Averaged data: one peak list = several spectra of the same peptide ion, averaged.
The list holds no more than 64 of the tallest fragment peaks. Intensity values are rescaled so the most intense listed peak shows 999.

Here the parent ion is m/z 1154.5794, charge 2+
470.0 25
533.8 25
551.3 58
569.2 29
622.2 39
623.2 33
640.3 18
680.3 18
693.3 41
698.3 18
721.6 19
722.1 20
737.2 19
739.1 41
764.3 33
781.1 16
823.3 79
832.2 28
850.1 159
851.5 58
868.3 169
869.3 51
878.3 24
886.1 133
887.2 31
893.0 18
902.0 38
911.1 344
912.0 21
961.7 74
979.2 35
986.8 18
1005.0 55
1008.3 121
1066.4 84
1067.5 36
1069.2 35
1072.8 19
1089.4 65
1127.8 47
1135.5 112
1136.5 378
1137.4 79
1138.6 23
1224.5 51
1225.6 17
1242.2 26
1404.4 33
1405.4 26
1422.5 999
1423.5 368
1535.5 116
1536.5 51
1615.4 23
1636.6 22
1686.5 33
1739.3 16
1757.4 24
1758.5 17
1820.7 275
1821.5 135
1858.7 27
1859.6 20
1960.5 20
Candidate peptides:
* AVESTPSTLPTSASTNAAATTTTK, 99%
Modifications: none
Monoisotopic mass: 2307.1442 Da
Intensity explained: 64%
From protein: Protein lsd90 (lsd90, A9ZLL8)
Position in protein: 671-694
Species: Schizosaccharomyces pombe
Stretches of unproven order: A1-E3, S4-T5, P6-S7, P10-S12, A13-S14, T21-K24
Ions assigned:
470.0 25 b5-H2O
533.8 25 unassigned
551.3 58 y5
569.2 29 y12^2
622.2 39 y6
623.2 33 unassigned
640.3 18 unassigned
680.3 18 unassigned
693.3 41 y7
698.3 18 unassigned
721.6 19 unassigned
722.1 20 unassigned
737.2 19 unassigned
739.1 41 unassigned
764.3 33 y8
781.1 16 unassigned
823.3 79 unassigned
832.2 28 unassigned
850.1 159 unassigned
851.5 58 unassigned
868.3 169 b9-H2O
869.3 51 b9-H2O 13C
878.3 24 y9
886.1 133 b9
887.2 31 b9 13C
893.0 18 unassigned
902.0 38 unassigned
911.1 344 y19^2
912.0 21 unassigned
961.7 74 unassigned
979.2 35 y10
986.8 18 unassigned
1005.0 55 y21^2
1008.3 121 unassigned
1066.4 84 y11 or b11-H2O
1067.5 36 unassigned
1069.2 35 unassigned
1072.8 19 unassigned
1089.4 65 unassigned
1127.8 47 unassigned
1135.5 112 unassigned
1136.5 378 unassigned
1137.4 79 unassigned
1138.6 23 unassigned
1224.5 51 unassigned
1225.6 17 unassigned
1242.2 26 unassigned
1404.4 33 y15-H2O
1405.4 26 y15-H2O 13C
1422.5 999 y15
1423.5 368 y15 13C
1535.5 116 y16
1536.5 51 y16 13C
1615.4 23 unassigned
1636.6 22 y17
1686.5 33 b18
1739.3 16 unassigned
1757.4 24 unassigned
1758.5 17 unassigned
1820.7 275 y19
1821.5 135 y19 13C
1858.7 27 b20
1859.6 20 b20 13C
1960.5 20 unassigned

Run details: Source organism: Schizosaccharomyces pombe. How were the ions fragmented? By CID. Fragment masses are of low resolution, good to about 0.5 m/z.